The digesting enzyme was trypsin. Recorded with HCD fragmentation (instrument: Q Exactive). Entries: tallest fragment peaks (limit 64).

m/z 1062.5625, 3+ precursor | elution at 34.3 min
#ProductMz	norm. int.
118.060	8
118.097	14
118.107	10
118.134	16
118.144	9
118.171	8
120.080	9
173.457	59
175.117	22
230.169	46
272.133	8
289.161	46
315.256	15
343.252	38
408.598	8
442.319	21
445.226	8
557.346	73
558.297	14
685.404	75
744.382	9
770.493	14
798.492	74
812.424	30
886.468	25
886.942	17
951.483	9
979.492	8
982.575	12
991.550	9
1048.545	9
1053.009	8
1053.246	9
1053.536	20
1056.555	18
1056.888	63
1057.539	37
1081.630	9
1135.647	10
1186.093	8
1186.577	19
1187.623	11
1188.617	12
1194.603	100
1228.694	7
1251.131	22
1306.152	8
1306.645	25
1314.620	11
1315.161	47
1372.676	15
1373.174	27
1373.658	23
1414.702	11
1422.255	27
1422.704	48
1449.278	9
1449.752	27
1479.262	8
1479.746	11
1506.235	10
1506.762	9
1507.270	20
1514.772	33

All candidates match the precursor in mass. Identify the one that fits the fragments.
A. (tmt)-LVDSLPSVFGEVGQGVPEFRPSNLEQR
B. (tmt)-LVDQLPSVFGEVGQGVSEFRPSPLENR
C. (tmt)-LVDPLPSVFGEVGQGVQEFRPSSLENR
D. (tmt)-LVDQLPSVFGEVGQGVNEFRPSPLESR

Answer: B

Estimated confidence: very strong
Fragment matches:
120.080 F immonium
175.117 y_1
230.169 intact tag
272.133 y_2-NH3
289.161 y_2
315.256 a_1
343.252 b_1
442.319 b_2
557.346 b_3
558.297 y_9++
685.404 b_4
744.382 y_13++
770.493 a_5
798.492 b_5
812.424 y_7
886.468 y_16++
951.483 y_8-NH3
979.492 y_18++
982.575 b_7
1053.009 y_19++
1056.555 prec-H2O+++
1056.888 prec-NH3+++
1081.630 b_8
1186.093 y_22-NH3++
1187.623 b_20++
1194.603 y_22++
1228.694 b_9
1251.131 y_23++
1306.152 y_24-H2O++
1306.645 y_24-NH3++
1314.620 y_11-NH3
1315.161 y_24++
1372.676 y_25++
1373.174 y_25++ M+1
1449.278 b_25++